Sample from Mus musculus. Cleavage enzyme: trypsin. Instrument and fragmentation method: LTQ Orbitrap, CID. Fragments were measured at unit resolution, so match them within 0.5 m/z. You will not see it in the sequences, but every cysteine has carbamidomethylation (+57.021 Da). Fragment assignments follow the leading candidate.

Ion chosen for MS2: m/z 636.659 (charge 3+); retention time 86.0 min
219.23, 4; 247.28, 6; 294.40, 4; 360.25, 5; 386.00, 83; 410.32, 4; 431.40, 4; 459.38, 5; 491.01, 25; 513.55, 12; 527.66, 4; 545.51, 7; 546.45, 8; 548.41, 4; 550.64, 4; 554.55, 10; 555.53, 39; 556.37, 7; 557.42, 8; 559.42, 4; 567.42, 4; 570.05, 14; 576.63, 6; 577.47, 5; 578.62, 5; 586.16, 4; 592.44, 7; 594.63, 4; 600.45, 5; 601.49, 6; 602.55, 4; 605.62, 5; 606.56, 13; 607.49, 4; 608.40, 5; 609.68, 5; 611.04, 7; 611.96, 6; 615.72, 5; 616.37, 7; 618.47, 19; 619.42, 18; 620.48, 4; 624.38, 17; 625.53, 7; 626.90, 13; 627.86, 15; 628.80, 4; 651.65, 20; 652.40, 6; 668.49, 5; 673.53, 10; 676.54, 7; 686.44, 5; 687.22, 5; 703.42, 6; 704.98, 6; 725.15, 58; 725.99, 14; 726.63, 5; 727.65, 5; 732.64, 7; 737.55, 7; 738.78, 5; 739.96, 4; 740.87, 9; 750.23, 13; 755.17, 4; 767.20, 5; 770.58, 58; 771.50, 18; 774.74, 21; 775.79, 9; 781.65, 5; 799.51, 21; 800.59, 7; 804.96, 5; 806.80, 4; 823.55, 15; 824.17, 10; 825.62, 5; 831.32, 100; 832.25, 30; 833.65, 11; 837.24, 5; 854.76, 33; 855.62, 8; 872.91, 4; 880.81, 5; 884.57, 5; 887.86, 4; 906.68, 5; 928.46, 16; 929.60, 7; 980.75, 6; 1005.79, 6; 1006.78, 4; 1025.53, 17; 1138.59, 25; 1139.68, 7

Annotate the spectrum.
y6 616.37 | y8 +PG 770.58 | y8^2 386.00 | y10^2 +PL 491.01 | y11^2 +E 555.53 | y13^2 +EL 676.54 | y14^2 +F 750.23 | y15^2 +F 823.55 | b3 +DFF 410.32 | b5 +FE 686.44 | b6 +L 799.51 | b7 +E 928.46 | b8 +P 1025.53 | b8^2 513.55 | b9 +L 1138.59 | b9^2 570.05 | b10^2 +P 618.47 | y7 or b12-H2O^2 673.53 | y8 iso1 771.50 | b6 iso1 800.59 | b7 iso1 929.60 | b9 iso1 1139.68

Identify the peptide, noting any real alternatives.
1. DFFFELEPLPGAVEAVK (90%)

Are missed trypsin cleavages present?
Zero missed sites.

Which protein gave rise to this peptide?
5'(3')-deoxyribonucleotidase, mitochondrial (Nt5m, Q8VCE6), residues 92 to 108.

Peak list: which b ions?
b3, b5, b6, b7, b8, b9 and b10.

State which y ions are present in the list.
y6, y8, y10, y11, y13, y14 and y15.